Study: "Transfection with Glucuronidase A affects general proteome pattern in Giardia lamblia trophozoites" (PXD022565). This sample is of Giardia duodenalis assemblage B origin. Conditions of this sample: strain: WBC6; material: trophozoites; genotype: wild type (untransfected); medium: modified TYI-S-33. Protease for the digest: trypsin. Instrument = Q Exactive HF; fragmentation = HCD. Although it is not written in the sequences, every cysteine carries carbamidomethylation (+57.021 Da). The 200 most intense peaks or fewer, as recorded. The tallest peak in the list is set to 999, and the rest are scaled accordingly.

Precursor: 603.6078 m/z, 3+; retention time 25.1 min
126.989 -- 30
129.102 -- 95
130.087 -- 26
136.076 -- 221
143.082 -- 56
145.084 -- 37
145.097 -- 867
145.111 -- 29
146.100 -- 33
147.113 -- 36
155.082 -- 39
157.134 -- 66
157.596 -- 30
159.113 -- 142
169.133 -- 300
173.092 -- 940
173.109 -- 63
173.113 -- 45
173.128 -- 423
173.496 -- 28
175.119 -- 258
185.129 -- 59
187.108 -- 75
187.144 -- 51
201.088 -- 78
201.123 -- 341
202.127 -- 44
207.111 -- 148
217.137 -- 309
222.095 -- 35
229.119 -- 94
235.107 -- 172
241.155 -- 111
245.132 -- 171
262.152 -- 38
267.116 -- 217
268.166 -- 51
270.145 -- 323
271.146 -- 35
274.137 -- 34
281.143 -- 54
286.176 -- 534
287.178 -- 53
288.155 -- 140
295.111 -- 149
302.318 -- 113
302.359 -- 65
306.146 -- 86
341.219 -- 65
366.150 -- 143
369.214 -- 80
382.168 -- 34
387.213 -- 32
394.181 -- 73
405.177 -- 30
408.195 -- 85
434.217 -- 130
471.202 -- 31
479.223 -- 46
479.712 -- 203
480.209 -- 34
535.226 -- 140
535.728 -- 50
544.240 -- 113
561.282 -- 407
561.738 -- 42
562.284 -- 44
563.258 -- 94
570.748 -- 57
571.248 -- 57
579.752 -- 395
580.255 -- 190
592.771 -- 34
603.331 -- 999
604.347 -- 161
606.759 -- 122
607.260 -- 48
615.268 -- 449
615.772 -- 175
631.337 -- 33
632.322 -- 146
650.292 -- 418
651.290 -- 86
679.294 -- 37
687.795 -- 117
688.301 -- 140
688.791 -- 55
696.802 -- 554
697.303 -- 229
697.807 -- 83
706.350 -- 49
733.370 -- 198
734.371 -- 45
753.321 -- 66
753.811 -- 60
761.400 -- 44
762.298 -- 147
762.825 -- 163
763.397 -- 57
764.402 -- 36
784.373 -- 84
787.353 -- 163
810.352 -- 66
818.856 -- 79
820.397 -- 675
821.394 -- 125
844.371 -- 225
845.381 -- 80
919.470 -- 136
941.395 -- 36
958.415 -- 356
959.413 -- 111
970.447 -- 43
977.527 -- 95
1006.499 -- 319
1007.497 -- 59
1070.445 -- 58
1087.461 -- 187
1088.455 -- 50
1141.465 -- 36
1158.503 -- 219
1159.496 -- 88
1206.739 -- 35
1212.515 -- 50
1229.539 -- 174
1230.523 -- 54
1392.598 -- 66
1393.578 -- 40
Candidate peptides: {"TALMYAAENGHSECVR": 0.99}
Elemental formula: C74H117N23O26S2; Monoisotopic mass: 1807.7982 Da; Precursor mass error: +1.9 ppm; Order not shown by the fragments: T1-A2, C14-V15
What each peak is: 136.076 = imm(Y), 143.082 = int. AA, 145.097 = a2, 146.100 = a2 13C, 155.082 = b2-H2O, 157.134 = int. AL-CO, 173.092 = b2, 175.119 = y1, 185.129 = int. AL, 201.088 = int. AE, 207.111 = int. YA-CO, 217.137 = int. LM-CO, 235.107 = int. YA, 245.132 = int. LM, 267.116 = int. MY-CO, 268.166 = b3-H2O, 286.176 = b3, 287.178 = b3 13C, 295.111 = int. MY, 306.146 = int. YAA, 366.150 = int. MYA, 394.181 = y6²⁺, 408.195 = int. LMY, 434.217 = y3, 471.202 = y8-NH3²⁺, 479.712 = y8²⁺, 535.226 = y9-H2O²⁺, 535.728 = y9-H2O²⁺ 13C, 563.258 = y4, 570.748 = y10-H2O²⁺, 571.248 = y10-H2O²⁺ 13C, 579.752 = y10²⁺, 580.255 = y10²⁺ 13C, 606.759 = y11-NH3²⁺, 607.260 = y11-NH3²⁺ 13C, 615.268 = y11²⁺, 615.772 = y11²⁺ 13C, 650.292 = y5, 651.290 = y5 13C, 679.294 = b13-H2O²⁺, 687.795 = y12-H2O²⁺, 688.301 = b13²⁺, 696.802 = y12²⁺, 697.303 = y12²⁺ 13C, 697.807 = y12²⁺ 13C2, 753.321 = y13-H2O²⁺, 753.811 = y13-NH3²⁺, 787.353 = y6, 810.352 = y14-NH3²⁺, 818.856 = y14²⁺, 844.371 = y7, 845.381 = y7 13C, 941.395 = y8-NH3, 958.415 = y8, 959.413 = y8 13C, 1087.461 = y9, 1088.455 = y9 13C, 1141.465 = y10-NH3, 1158.503 = y10, 1159.496 = y10 13C, 1212.515 = y11-NH3, 1229.539 = y11, 1392.598 = y12